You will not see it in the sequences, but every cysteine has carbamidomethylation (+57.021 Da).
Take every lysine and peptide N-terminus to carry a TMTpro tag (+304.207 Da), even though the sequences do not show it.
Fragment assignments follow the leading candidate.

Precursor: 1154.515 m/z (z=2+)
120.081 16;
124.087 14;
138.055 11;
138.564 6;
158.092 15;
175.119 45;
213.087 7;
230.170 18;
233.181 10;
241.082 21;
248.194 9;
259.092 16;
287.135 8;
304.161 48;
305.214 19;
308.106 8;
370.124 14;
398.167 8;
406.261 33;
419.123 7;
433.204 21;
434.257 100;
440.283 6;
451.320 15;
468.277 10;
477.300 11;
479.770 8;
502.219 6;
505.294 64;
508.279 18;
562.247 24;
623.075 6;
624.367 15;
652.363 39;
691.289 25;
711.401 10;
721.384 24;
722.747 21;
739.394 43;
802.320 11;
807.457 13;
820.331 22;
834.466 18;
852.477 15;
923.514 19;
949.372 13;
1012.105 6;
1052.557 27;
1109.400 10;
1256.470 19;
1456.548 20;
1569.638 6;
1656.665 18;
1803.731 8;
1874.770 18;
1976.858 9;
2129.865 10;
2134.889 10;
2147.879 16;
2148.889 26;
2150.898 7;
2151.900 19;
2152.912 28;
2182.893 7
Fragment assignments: y1 (175.119); y2 (304.161); y3 (433.204); y4 (562.247); y5 (691.289); y6 (820.331); y7 (949.372); y8 (1109.400); y9 (1256.470); y11 (1456.548); y12 (1569.638); y13 (1656.665); y14 (1803.731); y15 (1874.770); b1 (434.257); b2 (505.294); b3 (652.363); b4 (739.394); b5 (852.477); b6 (923.514); b7 (1052.557); y1-NH3 (158.092); y2-NH3 (287.135); y6-H2O (802.320); b4-H2O (721.384); b5-H2O (834.466); a1 (406.261); a2 (477.300); a3 (624.367); a4 (711.401); int EE-H2O (241.082); int EE (259.092); int FC (308.106); int CEE (419.123); immonium F (120.081); intact tag (305.214)
Proposed peptide: EAFSLAEFCEEEEEER
Confidence in the match: 99%
Not ruled out: none close
Modified residues: only the fixed ones
Theoretical neutral mass: 2307.0174 Da
Intensity explained: 71%
Bond coverage: 15 of 15
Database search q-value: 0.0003
Observed mass: 2307.015 Da
Order not shown by the fragments: none

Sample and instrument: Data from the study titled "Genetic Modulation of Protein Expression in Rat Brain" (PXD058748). The sample under study is from Rattus norvegicus. The sample: material: whole brain. Enzyme used for proteolysis: trypsin. MS instrument: Orbitrap Fusion | fragmentation: HCD.